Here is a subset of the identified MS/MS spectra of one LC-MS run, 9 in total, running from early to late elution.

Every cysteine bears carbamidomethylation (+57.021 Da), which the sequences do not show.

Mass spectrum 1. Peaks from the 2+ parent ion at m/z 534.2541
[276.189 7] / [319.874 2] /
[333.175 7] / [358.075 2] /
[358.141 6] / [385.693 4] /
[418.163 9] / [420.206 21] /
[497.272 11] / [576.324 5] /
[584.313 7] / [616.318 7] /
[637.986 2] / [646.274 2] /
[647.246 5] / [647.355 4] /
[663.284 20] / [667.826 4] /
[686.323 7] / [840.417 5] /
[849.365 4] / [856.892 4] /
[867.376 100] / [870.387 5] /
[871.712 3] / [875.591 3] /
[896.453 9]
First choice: SIGFENSEGK
How sure: 90%
Monoisotopic mass: 1066.4931 Da; Bond coverage: 4 of 9
Ion assignments:
[276.189 7] (?) / [319.874 2] (?) /
[333.175 7] (y3) / [358.075 2] (?) /
[358.141 6] (?) / [385.693 4] (?) /
[418.163 9] (?) / [420.206 21] (y4) /
[497.272 11] (?) / [576.324 5] (?) /
[584.313 7] (?) / [616.318 7] (?) /
[637.986 2] (?) / [646.274 2] (y6-NH3) /
[647.246 5] (?) / [647.355 4] (?) /
[663.284 20] (y6) / [667.826 4] (?) /
[686.323 7] (?) / [840.417 5] (?) /
[849.365 4] (y8-H2O) / [856.892 4] (?) /
[867.376 100] (y8) / [870.387 5] (?) /
[871.712 3] (?) / [875.591 3] (?) /
[896.453 9] (?)

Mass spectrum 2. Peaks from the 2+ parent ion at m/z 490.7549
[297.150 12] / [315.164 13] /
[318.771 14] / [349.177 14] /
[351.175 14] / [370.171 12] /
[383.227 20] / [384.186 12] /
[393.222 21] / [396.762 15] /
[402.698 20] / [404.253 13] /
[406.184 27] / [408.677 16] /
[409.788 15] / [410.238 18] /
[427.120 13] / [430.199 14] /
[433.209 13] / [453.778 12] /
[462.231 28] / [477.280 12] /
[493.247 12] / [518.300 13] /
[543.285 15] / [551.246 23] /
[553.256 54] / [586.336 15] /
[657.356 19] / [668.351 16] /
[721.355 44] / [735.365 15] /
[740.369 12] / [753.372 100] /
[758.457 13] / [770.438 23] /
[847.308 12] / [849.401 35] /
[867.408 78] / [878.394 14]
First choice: LNSLFGSDK
How sure: 99%
Monoisotopic mass: 979.4975 Da; Bond coverage: 5 of 8
Ion assignments:
[297.150 12] (b3-H2O) / [315.164 13] (b3) /
[318.771 14] (?) / [349.177 14] (?) /
[351.175 14] (?) / [370.171 12] (?) /
[383.227 20] (?) / [384.186 12] (?) /
[393.222 21] (?) / [396.762 15] (?) /
[402.698 20] (?) / [404.253 13] (?) /
[406.184 27] (y4) / [408.677 16] (?) /
[409.788 15] (?) / [410.238 18] (b4-H2O) /
[427.120 13] (?) / [430.199 14] (?) /
[433.209 13] (?) / [453.778 12] (?) /
[462.231 28] (internal NSLF) / [477.280 12] (?) /
[493.247 12] (?) / [518.300 13] (?) /
[543.285 15] (?) / [551.246 23] (?) /
[553.256 54] (y5) / [586.336 15] (?) /
[657.356 19] (?) / [668.351 16] (?) /
[721.355 44] (?) / [735.365 15] (y7-H2O) /
[740.369 12] (?) / [753.372 100] (y7) /
[758.457 13] (?) / [770.438 23] (?) /
[847.308 12] (?) / [849.401 35] (y8-H2O) /
[867.408 78] (y8) / [878.394 14] (?)

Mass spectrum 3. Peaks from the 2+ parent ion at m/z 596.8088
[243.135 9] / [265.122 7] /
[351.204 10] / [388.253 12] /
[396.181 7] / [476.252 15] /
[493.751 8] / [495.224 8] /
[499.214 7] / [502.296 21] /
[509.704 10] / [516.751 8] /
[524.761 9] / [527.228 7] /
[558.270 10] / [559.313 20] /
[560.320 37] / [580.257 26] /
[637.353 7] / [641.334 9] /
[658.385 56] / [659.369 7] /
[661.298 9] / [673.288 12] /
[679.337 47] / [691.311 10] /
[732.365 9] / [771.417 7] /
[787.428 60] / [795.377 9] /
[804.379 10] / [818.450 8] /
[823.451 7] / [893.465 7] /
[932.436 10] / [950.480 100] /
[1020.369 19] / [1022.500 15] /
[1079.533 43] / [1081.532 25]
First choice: IEYEVGNQLK
How sure: 99%
Monoisotopic mass: 1191.6136 Da; Bond coverage: 7 of 9
Ion assignments:
[243.135 9] (b2) / [265.122 7] (?) /
[351.204 10] (?) / [388.253 12] (y3) /
[396.181 7] (?) / [476.252 15] (?) /
[493.751 8] (?) / [495.224 8] (?) /
[499.214 7] (?) / [502.296 21] (y4) /
[509.704 10] (?) / [516.751 8] (?) /
[524.761 9] (?) / [527.228 7] (?) /
[558.270 10] (?) / [559.313 20] (y5) /
[560.320 37] (?) / [580.257 26] (?) /
[637.353 7] (?) / [641.334 9] (?) /
[658.385 56] (y6) / [659.369 7] (?) /
[661.298 9] (?) / [673.288 12] (?) /
[679.337 47] (?) / [691.311 10] (?) /
[732.365 9] (?) / [771.417 7] (?) /
[787.428 60] (y7) / [795.377 9] (?) /
[804.379 10] (?) / [818.450 8] (?) /
[823.451 7] (?) / [893.465 7] (?) /
[932.436 10] (?) / [950.480 100] (?) /
[1020.369 19] (?) / [1022.500 15] (?) /
[1079.533 43] (y9) / [1081.532 25] (?)

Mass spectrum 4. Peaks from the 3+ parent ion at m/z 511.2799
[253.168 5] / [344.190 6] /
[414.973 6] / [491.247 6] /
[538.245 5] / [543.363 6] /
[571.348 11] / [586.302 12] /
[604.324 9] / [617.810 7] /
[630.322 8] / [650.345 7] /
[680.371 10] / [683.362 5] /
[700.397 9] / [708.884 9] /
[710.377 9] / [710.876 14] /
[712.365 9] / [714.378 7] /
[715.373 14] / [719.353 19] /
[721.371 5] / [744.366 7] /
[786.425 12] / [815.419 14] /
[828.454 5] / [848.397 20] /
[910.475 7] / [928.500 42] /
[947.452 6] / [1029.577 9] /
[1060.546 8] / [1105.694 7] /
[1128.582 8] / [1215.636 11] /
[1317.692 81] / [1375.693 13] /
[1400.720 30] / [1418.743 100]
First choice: ITTRLVEDLEASGK
How sure: 99%
Monoisotopic mass: 1530.8253 Da; Bond coverage: 8 of 13
Ion assignments:
[253.168 5] (?) / [344.190 6] (y4-H2O) /
[414.973 6] (?) / [491.247 6] (y5) /
[538.245 5] (?) / [543.363 6] (?) /
[571.348 11] (?) / [586.302 12] (?) /
[604.324 9] (y6) / [617.810 7] (?) /
[630.322 8] (?) / [650.345 7] (y12-H2O^2+) /
[680.371 10] (?) / [683.362 5] (?) /
[700.397 9] (?) / [708.884 9] (?) /
[710.377 9] (?) / [710.876 14] (?) /
[712.365 9] (?) / [714.378 7] (?) /
[715.373 14] (?) / [719.353 19] (y7) /
[721.371 5] (?) / [744.366 7] (?) /
[786.425 12] (?) / [815.419 14] (?) /
[828.454 5] (?) / [848.397 20] (y8) /
[910.475 7] (?) / [928.500 42] (b8) /
[947.452 6] (y9) / [1029.577 9] (?) /
[1060.546 8] (y10) / [1105.694 7] (?) /
[1128.582 8] (?) / [1215.636 11] (?) /
[1317.692 81] (y12) / [1375.693 13] (?) /
[1400.720 30] (y13-H2O) / [1418.743 100] (y13)

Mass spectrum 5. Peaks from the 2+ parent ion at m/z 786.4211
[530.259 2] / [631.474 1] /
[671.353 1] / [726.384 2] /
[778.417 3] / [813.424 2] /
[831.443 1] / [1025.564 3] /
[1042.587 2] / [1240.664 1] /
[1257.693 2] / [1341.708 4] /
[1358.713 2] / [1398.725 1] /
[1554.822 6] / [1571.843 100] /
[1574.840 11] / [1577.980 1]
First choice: NVTSQVIEELRQR
How sure: 90%
Monoisotopic mass: 1570.8427 Da; Bond coverage: 3 of 12
Ion assignments:
[530.259 2] (b5) / [631.474 1] (?) /
[671.353 1] (y11-NH3^2+) / [726.384 2] (?) /
[778.417 3] (?) / [813.424 2] (y6-NH3) /
[831.443 1] (?) / [1025.564 3] (y8-NH3) /
[1042.587 2] (y8) / [1240.664 1] (y10-NH3) /
[1257.693 2] (y10) / [1341.708 4] (y11-NH3) /
[1358.713 2] (y11) / [1398.725 1] (?) /
[1554.822 6] (?) / [1571.843 100] (p) /
[1574.840 11] (?) / [1577.980 1] (?)

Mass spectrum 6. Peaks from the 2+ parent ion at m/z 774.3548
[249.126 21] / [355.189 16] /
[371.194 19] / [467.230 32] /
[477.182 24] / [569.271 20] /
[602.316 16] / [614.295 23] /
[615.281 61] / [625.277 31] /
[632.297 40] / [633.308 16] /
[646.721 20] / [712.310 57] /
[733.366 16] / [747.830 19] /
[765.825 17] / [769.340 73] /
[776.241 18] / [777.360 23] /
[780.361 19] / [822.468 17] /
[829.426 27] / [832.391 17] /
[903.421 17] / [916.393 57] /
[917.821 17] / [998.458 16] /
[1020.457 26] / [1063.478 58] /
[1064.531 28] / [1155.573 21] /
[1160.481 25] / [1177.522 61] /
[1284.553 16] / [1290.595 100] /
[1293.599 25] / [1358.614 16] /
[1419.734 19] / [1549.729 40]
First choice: EQLNFFGSDAYEK
How sure: 99%
Monoisotopic mass: 1546.6940 Da; Bond coverage: 7 of 12
Ion assignments:
[249.126 21] (?) / [355.189 16] (?) /
[371.194 19] (b3) / [467.230 32] (b4-H2O) /
[477.182 24] (?) / [569.271 20] (?) /
[602.316 16] (?) / [614.295 23] (b5-H2O) /
[615.281 61] (b5-NH3) / [625.277 31] (y5) /
[632.297 40] (b5) / [633.308 16] (?) /
[646.721 20] (?) / [712.310 57] (y6) /
[733.366 16] (?) / [747.830 19] (?) /
[765.825 17] (?) / [769.340 73] (y7) /
[776.241 18] (?) / [777.360 23] (?) /
[780.361 19] (?) / [822.468 17] (?) /
[829.426 27] (?) / [832.391 17] (?) /
[903.421 17] (?) / [916.393 57] (y8) /
[917.821 17] (?) / [998.458 16] (?) /
[1020.457 26] (b9-H2O) / [1063.478 58] (y9) /
[1064.531 28] (?) / [1155.573 21] (?) /
[1160.481 25] (y10-NH3) / [1177.522 61] (y10) /
[1284.553 16] (?) / [1290.595 100] (y11) /
[1293.599 25] (?) / [1358.614 16] (?) /
[1419.734 19] (?) / [1549.729 40] (?)

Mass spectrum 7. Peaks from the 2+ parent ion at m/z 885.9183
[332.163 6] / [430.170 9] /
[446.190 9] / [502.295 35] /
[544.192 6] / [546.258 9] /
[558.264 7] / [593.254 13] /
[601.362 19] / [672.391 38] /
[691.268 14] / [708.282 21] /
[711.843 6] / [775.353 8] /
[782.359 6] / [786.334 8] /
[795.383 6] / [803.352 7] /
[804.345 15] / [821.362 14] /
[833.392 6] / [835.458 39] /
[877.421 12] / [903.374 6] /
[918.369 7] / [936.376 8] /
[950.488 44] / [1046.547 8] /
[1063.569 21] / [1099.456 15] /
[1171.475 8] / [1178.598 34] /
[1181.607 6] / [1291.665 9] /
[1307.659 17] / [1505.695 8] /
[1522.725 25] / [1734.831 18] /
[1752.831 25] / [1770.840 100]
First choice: FTTNEDIDYAVNQIK
How sure: 99%
Monoisotopic mass: 1769.8472 Da; Bond coverage: 8 of 14
Ion assignments:
[332.163 6] (b3-H2O) / [430.170 9] (?) /
[446.190 9] (?) / [502.295 35] (y4) /
[544.192 6] (?) / [546.258 9] (?) /
[558.264 7] (?) / [593.254 13] (b5) /
[601.362 19] (y5) / [672.391 38] (y6) /
[691.268 14] (?) / [708.282 21] (b6) /
[711.843 6] (?) / [775.353 8] (?) /
[782.359 6] (?) / [786.334 8] (?) /
[795.383 6] (?) / [803.352 7] (b7-H2O) /
[804.345 15] (b7-NH3) / [821.362 14] (b7) /
[833.392 6] (?) / [835.458 39] (y7) /
[877.421 12] (p-NH3^2+) / [903.374 6] (?) /
[918.369 7] (b8-H2O) / [936.376 8] (b8) /
[950.488 44] (y8) / [1046.547 8] (y9-NH3) /
[1063.569 21] (y9) / [1099.456 15] (b9) /
[1171.475 8] (?) / [1178.598 34] (y10) /
[1181.607 6] (?) / [1291.665 9] (?) /
[1307.659 17] (?) / [1505.695 8] (y13-NH3) /
[1522.725 25] (y13) / [1734.831 18] (?) /
[1752.831 25] (?) / [1770.840 100] (p)

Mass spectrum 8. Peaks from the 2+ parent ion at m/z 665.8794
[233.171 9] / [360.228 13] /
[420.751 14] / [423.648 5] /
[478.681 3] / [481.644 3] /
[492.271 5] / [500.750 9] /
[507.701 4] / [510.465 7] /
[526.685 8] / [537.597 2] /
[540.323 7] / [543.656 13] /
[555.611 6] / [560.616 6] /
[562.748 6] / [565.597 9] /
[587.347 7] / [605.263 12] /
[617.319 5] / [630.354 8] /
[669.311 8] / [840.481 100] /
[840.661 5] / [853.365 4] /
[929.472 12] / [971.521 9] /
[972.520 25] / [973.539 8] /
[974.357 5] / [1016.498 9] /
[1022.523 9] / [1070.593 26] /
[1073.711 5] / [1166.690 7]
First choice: IFVMPLEQVVR
How sure: 90%
Monoisotopic mass: 1329.7479 Da; Bond coverage: 4 of 10
Ion assignments:
[233.171 9] (?) / [360.228 13] (b3) /
[420.751 14] (y7^2+) / [423.648 5] (?) /
[478.681 3] (?) / [481.644 3] (?) /
[492.271 5] (?) / [500.750 9] (?) /
[507.701 4] (?) / [510.465 7] (?) /
[526.685 8] (?) / [537.597 2] (?) /
[540.323 7] (?) / [543.656 13] (?) /
[555.611 6] (?) / [560.616 6] (?) /
[562.748 6] (?) / [565.597 9] (?) /
[587.347 7] (?) / [605.263 12] (?) /
[617.319 5] (?) / [630.354 8] (y5) /
[669.311 8] (?) / [840.481 100] (y7) /
[840.661 5] (?) / [853.365 4] (?) /
[929.472 12] (?) / [971.521 9] (y8) /
[972.520 25] (?) / [973.539 8] (?) /
[974.357 5] (?) / [1016.498 9] (?) /
[1022.523 9] (?) / [1070.593 26] (y9) /
[1073.711 5] (?) / [1166.690 7] (?)

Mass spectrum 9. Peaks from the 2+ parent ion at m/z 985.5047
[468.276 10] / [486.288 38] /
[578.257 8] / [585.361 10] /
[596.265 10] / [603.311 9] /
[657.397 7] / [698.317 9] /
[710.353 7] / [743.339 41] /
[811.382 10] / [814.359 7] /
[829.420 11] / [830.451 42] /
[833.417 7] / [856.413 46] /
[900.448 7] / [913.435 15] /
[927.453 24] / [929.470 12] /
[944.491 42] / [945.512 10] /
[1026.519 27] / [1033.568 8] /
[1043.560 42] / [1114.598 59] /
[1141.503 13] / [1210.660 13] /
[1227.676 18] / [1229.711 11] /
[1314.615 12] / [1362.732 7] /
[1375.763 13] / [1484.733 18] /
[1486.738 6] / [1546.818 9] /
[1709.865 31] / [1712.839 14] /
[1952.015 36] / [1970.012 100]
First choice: IFYGDFLAVNSSAVPIEK
How sure: 99%
Monoisotopic mass: 1969.0197 Da; Bond coverage: 11 of 17
Ion assignments:
[468.276 10] (y4-H2O) / [486.288 38] (y4) /
[578.257 8] (b5-H2O) / [585.361 10] (y5) /
[596.265 10] (b5) / [603.311 9] (?) /
[657.397 7] (?) / [698.317 9] (?) /
[710.353 7] (?) / [743.339 41] (b6) /
[811.382 10] (?) / [814.359 7] (?) /
[829.420 11] (?) / [830.451 42] (y8) /
[833.417 7] (?) / [856.413 46] (b7) /
[900.448 7] (?) / [913.435 15] (?) /
[927.453 24] (b8) / [929.470 12] (?) /
[944.491 42] (y9) / [945.512 10] (?) /
[1026.519 27] (b9) / [1033.568 8] (?) /
[1043.560 42] (y10) / [1114.598 59] (y11) /
[1141.503 13] (?) / [1210.660 13] (y12-NH3) /
[1227.676 18] (y12) / [1229.711 11] (?) /
[1314.615 12] (b12) / [1362.732 7] (?) /
[1375.763 13] (?) / [1484.733 18] (b14) /
[1486.738 6] (?) / [1546.818 9] (y15) /
[1709.865 31] (y16) / [1712.839 14] (?) /
[1952.015 36] (?) / [1970.012 100] (p)

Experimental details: The protease here was trypsin. The instrument was timsTOF Pro.